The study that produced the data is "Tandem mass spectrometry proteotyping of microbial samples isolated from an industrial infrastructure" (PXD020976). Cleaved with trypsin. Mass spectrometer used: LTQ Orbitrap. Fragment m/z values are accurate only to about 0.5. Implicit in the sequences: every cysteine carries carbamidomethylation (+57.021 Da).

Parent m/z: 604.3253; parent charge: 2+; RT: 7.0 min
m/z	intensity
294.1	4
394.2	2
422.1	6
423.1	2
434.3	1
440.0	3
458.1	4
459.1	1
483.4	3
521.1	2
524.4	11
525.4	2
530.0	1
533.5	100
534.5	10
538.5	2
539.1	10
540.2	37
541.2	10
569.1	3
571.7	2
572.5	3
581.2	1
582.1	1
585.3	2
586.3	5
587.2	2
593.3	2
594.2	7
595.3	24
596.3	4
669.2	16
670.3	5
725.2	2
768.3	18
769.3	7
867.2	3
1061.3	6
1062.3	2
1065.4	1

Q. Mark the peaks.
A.
422.1: b(5)-H2O
423.1: b(5)-H2O iso1
440.0: b(5)
521.1: b(6)-H2O
524.4: y(10)-H2O 2+
533.5: y(10) 2+
539.1: b(6)
594.2: y(5)-H2O
595.3: prec-H2O 2+
669.2: y(6)
670.3: y(6) iso1
725.2: b(8)
768.3: y(7)
769.3: y(7) iso1
867.2: y(8)
1061.3: b(11)
1062.3: b(11) iso1

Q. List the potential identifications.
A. AAPTVVGEQAHK, 0.99

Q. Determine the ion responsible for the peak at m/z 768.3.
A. Peak at m/z 768.3, assigned y(7): the last 7 residues (VGEQAHK), charge 1+.

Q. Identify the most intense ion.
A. The identity of the m/z 533.5 peak is y(10) 2+: the last 10 residues (PTVVGEQAHK), charge 2+.

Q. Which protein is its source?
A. FTR1 family protein (DEE74_18865, A0AAW4QA91, Ralstonia pickettii), residues 102 to 113.